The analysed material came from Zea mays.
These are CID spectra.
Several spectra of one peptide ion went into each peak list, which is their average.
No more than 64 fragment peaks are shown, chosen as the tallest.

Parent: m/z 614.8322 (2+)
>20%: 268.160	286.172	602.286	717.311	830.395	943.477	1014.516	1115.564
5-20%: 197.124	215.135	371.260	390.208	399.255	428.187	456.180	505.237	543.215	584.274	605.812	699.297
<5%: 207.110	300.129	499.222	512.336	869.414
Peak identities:
y3	390.21
y4	505.24
y5	602.29
y6	717.31
y7	830.40
y8	943.48
y9	1014.52
y10	1115.56
b2	215.14
b3	286.17
b4	399.26
b5	512.34
y5-H2O	584.27
y6-H2O	699.30
b2-H2O	197.12
b3-H2O	268.16
a4	371.26
prec-H2O(2+)	605.81
int PDGW	456.18
Ranking:
1) ITAILDPDGWK: 99%
Mods: none; Elemental formula: C57H89N13O17; Explained intensity: 95%; Bonds covered: 8 of 10; Residues whose order the peaks leave open: G9-K11